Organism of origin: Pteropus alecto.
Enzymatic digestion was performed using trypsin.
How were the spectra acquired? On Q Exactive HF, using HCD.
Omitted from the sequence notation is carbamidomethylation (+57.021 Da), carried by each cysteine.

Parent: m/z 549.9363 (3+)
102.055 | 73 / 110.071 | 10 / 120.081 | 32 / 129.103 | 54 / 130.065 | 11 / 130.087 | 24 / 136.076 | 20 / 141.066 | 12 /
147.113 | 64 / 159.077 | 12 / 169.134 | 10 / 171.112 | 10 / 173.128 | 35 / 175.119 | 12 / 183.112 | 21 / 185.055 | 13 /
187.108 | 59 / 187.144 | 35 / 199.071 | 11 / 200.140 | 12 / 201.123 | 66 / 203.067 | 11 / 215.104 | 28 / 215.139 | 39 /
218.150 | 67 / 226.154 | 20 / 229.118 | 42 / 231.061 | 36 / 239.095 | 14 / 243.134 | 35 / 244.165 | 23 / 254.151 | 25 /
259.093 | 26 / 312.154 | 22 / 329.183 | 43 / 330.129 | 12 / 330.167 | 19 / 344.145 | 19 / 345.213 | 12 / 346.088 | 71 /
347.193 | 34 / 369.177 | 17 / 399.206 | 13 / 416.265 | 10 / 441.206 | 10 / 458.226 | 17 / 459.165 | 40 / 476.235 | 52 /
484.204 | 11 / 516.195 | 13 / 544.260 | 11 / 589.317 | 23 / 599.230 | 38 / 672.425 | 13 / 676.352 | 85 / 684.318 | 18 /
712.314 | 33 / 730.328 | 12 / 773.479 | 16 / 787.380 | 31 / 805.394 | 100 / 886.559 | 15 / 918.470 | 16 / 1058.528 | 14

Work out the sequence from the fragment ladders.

A neutral mass of 1646.787 Da follows from the precursor at m/z 549.9363 with charge 3+.

The y series goes from the C-terminus, and its starting value is water plus a proton (19.018):
y1 147.113: +128.095 = K
y2 218.150: +71.037 = A
y3 347.193: +129.043 = E
y4 476.235: +129.042 = E
y5 589.317: +113.082 = L/I
y6 676.352: +87.035 = S
y7 805.394: +129.042 = E
y8 918.470: +113.076 = L/I
What is left from the last y ion to MH+: 729.32 = a stretch of undetermined residues

b series | from N-terminus | start H+ (1.007):
b2 229.118: +228.111 = a gap, perhaps D + L/I, or E + V, or M + P
b3 344.145: +115.027 = D
b(n) 730.328: +386.183 = a stretch of undetermined residues

Result: (228.111 Da)D(386.183 Da)LESLEEAK, incomplete where a mass is shown. Read L as L or I.

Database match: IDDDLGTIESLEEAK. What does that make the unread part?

228.111: ID, 228.111 by calculation
386.183: DLGT, 386.180 by calculation
Peptide mass: 1646.789 Da (calculated).

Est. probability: 99%
Peaks accounted for:
- imm(E), 102.055
- y1-H2O, 129.103
- y1-NH3, 130.087
- int. GT-H2O, 141.066
- y1, 147.113
- int. GT, 159.077
- int. LG, 171.112
- int. TI-CO, 187.144
- y2-H2O, 200.140
- a2, 201.123
- int. DD-CO, 203.067
- int. TI, 215.139
- y2, 218.150
- b2, 229.118
- int. DD, 231.061
- int. IE, 243.134
- int. EE, 259.093
- y3-H2O, 329.183
- int. EEA, 330.129
- y3-NH3, 330.167
- b3, 344.145
- int. DDD, 346.088
- y3, 347.193
- y4-H2O, 458.226
- y4, 476.235
- precursor-NH3^3, 544.260
- y5, 589.317
- y6, 676.352
- b7-H2O, 712.314
- b7, 730.328
- y7-H2O, 787.380
- y7, 805.394
- y8, 918.470
- y10-H2O, 1058.528